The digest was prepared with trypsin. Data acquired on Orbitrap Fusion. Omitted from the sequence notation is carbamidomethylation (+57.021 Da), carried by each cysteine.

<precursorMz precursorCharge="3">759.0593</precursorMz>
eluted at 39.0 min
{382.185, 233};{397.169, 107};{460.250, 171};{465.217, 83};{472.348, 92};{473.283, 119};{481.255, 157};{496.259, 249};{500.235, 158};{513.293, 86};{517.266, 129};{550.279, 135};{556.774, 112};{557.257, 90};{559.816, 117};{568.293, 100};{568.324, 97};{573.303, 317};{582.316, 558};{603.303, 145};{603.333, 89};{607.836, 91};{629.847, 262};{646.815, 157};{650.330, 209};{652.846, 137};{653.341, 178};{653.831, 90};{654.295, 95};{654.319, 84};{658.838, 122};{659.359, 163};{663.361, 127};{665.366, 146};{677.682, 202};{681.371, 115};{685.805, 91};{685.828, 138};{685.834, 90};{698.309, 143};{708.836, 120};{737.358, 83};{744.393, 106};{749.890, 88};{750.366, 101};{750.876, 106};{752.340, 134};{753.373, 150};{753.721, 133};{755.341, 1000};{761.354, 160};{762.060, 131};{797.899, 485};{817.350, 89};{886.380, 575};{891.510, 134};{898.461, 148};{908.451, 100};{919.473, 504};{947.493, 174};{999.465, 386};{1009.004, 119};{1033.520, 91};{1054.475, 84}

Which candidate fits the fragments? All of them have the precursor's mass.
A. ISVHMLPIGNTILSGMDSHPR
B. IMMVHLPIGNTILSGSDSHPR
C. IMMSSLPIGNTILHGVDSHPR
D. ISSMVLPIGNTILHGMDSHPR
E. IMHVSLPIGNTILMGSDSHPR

Answer: E
Matches (b and y ions) = 10 for A, 3 for B, 1 for C, 1 for D and 15 for E.

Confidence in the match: near certain, 99%
Identified fragments: 382.19 -> b3; 481.26 -> b4; 496.26 -> y4; 500.24 -> y9++; 550.28 -> b5-H2O; 556.77 -> y10++; 568.29 -> b5; 573.30 -> b11-H2O++; 582.32 -> b11++; 629.85 -> b12-H2O++; 663.36 -> b6-H2O; 677.68 -> y19+++; 681.37 -> b6; 698.31 -> y6; 753.37 -> prec-NH3+++; 755.34 -> y7; 797.90 -> y15++; 886.38 -> y8; 891.51 -> b8; 947.49 -> y18++; 999.47 -> y9